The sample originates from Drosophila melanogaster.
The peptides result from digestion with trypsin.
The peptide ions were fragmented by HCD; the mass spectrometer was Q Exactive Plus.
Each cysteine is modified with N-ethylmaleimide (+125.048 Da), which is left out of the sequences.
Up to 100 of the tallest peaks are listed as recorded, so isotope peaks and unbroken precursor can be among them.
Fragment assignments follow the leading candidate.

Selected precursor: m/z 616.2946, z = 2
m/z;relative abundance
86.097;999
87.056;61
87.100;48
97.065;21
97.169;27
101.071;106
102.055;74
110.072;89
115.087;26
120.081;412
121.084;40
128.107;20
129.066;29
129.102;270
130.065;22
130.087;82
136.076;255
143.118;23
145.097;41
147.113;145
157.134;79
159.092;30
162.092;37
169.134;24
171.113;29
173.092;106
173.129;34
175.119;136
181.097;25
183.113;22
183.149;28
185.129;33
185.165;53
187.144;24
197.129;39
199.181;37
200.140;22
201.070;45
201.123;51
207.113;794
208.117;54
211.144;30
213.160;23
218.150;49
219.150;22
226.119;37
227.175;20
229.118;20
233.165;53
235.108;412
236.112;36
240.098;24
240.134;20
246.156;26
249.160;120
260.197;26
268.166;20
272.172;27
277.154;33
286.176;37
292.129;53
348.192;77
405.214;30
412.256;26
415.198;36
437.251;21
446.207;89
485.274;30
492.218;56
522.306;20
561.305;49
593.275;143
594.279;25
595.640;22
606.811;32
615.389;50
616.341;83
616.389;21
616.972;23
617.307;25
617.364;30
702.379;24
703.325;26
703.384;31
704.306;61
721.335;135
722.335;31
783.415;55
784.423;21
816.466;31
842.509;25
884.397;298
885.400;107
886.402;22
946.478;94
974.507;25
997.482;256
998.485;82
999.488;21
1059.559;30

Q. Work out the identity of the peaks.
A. 147.113 is y1+, 218.150 is y2+, 446.207 is y3+, 593.275 is y4+, 721.335 is y5+, 884.397 is y6+, 997.482 is y7+, 235.108 is b2+, 348.192 is b3+, 129.102 is y1-H2O+, 130.087 is y1-NH3+, 200.140 is y2-H2O+, 201.123 is y2-NH3+, 704.306 is y5-NH3+, 207.113 is a2+, 249.160 is int. LY-CO, 277.154 is int. LY, 292.129 is int. YQ, 405.214 is int. LYQ, 86.097 is immonium L/I, 101.071 is immonium Q, 120.081 is immonium F, 136.076 is immonium Y, 87.100 is immonium L/I iso1, 121.084 is immonium F iso1, 208.117 is a2+ iso1, 236.112 is b2+ iso1, 594.279 is y4+ iso1, 722.335 is y5+ iso1, 885.400 is y6+ iso1, 886.402 is y6+ iso2, 998.485 is y7+ iso1, 999.488 is y7+ iso2

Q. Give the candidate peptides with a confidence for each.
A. SFLYQFCAK [99%]

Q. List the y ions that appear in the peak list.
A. y1, y2, y3, y4, y5, y6 and y7.

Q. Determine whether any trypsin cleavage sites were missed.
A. No, none.

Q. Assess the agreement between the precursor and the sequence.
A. Error +0.3 ppm vs. calculated m/z 616.2944.

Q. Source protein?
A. Dosage compensation regulator mle (mle, P24785), residues 5 to 13.